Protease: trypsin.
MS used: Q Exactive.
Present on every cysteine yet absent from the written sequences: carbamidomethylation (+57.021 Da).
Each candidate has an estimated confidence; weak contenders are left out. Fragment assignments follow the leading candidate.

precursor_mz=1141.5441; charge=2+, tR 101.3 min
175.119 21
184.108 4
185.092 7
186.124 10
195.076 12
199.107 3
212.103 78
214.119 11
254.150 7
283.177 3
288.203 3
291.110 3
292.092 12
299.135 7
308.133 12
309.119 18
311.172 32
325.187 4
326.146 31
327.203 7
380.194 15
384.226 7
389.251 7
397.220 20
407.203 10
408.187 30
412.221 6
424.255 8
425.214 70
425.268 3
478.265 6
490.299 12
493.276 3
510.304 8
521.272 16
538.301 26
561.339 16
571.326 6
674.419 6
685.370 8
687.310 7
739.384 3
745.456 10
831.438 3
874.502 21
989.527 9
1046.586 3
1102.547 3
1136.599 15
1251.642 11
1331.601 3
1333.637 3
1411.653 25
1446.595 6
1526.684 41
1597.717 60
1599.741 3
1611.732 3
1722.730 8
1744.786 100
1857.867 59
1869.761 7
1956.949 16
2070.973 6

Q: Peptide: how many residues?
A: Its length is 20 residues.

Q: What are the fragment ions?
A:
175.119: y1
184.108: a2
186.124: internal NV-CO
195.076: b2-NH3
212.103: b2
214.119: internal NV
288.203: y2
308.133: b3-H2O
309.119: b3-NH3
311.172: internal PNV
326.146: b3
327.203: internal NVI
389.251: y3
397.220: a4
407.203: b4-H2O
408.187: b4-NH3
424.255: internal PNVI
425.214: b4
490.299: y4
510.304: a5
521.272: b5-NH3
538.301: b5
561.339: y5
571.326: internal PNVIF
674.419: y6
685.370: b6
739.384: b7-NH3
745.456: y7
874.502: y8
989.527: y9
1136.599: y10
1411.653: y12
1526.684: y13
1597.717: y14
1744.786: y15
1857.867: y16
1956.949: y17
2070.973: y18

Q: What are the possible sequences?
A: {"NPNVIFADCDFDEALATTLR": "99%"}

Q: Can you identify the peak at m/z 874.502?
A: Ion y8 is the peak at m/z 874.502: the last 8 residues (EALATTLR), charge 1+.

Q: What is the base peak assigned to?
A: The peak at m/z 1744.786 comes from y15, that is, the last 15 residues (FADCDFDEALATTLR), charge 1+.